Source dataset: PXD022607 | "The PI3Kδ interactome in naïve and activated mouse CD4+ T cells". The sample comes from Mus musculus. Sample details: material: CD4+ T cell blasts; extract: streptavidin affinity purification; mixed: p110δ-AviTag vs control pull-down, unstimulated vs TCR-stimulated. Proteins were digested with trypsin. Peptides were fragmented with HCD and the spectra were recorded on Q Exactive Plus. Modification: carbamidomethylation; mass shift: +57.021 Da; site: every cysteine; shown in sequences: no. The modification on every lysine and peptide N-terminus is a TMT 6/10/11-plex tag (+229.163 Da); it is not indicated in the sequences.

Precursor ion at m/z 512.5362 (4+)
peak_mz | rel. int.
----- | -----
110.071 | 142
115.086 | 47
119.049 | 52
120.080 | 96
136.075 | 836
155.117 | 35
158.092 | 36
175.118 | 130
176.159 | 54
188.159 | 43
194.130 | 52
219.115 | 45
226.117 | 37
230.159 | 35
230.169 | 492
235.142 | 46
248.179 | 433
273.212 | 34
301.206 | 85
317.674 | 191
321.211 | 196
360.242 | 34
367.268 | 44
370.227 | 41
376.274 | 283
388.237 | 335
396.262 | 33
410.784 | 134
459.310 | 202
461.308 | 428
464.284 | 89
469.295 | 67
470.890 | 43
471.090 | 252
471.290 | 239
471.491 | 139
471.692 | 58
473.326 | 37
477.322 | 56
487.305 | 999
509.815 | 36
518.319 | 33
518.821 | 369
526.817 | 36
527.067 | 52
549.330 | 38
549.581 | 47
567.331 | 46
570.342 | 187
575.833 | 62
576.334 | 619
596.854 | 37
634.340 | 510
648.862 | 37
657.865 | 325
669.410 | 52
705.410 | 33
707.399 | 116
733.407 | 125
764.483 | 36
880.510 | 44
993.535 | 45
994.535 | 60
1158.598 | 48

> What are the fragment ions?
376.274 is y1, 367.268 is y2²⁺, 410.784 is y3²⁺, 461.308 is y4²⁺, 518.821 is y5²⁺, 576.334 is y6²⁺, 657.865 is y7²⁺, 707.399 is y8²⁺, 301.206 is b1, 388.237 is b2, 487.305 is b3, 634.340 is b4, 733.407 is b5, 509.815 is y5-H2O²⁺, 567.331 is y6-H2O²⁺, 648.862 is y7-H2O²⁺, 370.227 is b2-H2O, 469.295 is b3-H2O, 570.342 is b4-CH4SO, 669.410 is b5-CH4SO, 273.212 is a1, 360.242 is a2, 459.310 is a3, 705.410 is a5, 136.075 is imm Y, 230.169 is cleaved tag

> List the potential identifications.
ASVM[+15.9949]VYDDTSKK - 99%

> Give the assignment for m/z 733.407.
The peak at m/z 733.407 belongs to b5, i.e. the first 5 residues (ASVMV), charge 1+.

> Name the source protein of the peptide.
Ena/VASP-like protein (Evl, P70429), residues 11 to 22.

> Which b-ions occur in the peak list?
b1, b2, b3, b4 and b5.

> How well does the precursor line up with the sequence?
The computed m/z is 512.5392; the error is therefore -5.8 ppm.